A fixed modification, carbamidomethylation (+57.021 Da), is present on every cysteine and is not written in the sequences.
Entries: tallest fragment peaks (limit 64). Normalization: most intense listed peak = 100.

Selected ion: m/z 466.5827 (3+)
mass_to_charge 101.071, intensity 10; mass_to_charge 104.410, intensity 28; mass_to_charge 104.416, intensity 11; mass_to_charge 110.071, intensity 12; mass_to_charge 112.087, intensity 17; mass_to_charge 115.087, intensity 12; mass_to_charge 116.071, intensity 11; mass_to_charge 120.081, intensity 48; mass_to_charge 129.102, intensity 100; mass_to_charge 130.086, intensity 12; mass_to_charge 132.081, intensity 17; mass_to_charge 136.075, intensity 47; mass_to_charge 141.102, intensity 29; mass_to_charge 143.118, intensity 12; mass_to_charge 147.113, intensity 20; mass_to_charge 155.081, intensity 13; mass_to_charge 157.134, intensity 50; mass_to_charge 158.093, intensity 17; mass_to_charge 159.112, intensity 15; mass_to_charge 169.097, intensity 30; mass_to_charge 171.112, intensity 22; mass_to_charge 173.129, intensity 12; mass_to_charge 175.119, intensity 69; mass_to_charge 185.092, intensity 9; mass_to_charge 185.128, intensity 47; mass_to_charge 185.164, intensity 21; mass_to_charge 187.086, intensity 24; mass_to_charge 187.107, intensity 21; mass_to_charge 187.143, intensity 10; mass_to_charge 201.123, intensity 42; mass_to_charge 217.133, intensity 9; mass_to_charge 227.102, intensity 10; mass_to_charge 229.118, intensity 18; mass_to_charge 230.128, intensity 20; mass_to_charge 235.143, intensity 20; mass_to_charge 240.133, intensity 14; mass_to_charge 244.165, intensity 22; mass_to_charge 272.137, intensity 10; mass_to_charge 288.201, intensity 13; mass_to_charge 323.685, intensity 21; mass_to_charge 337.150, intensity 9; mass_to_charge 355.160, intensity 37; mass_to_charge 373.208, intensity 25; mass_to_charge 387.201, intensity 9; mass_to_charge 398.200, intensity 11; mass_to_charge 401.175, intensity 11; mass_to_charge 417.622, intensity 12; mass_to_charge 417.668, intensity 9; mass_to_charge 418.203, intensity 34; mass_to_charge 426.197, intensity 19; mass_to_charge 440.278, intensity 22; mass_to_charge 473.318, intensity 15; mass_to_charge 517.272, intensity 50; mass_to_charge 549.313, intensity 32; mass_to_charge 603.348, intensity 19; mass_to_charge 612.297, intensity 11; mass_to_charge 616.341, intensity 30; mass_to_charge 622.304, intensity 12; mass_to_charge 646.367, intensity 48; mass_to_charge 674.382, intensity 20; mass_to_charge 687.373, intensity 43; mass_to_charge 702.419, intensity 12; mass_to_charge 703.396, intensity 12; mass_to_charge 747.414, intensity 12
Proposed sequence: VSPAADAVAVVQDR
Match confidence: very strong
Modified residues: none | Mass error: -3.4 ppm | Explained intensity: 30% | Species: Bordetella bronchiseptica | Stretches of unproven order: V1-S2, P3-A7, Q12-D13
Annotation:
101.071,immonium Q
112.087,immonium R-NH3
158.093,y1-NH3
159.112,a2
169.097,b2-H2O
175.119,y1
187.107,b2
240.133,PAA internal
272.137,y2-H2O
355.160,PAAD internal
401.175,y3-NH3
418.203,y3
426.197,PAADA internal
517.272,y4
612.297,b7
616.341,y5
687.373,y6

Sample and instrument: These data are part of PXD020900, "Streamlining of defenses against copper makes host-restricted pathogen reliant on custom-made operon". This one is from Bordetella bronchiseptica. Recorded for this sample: material: cells; medium: Stainer-Scholte medium. The proteins were cleaved with trypsin. The peptides were measured on Q Exactive.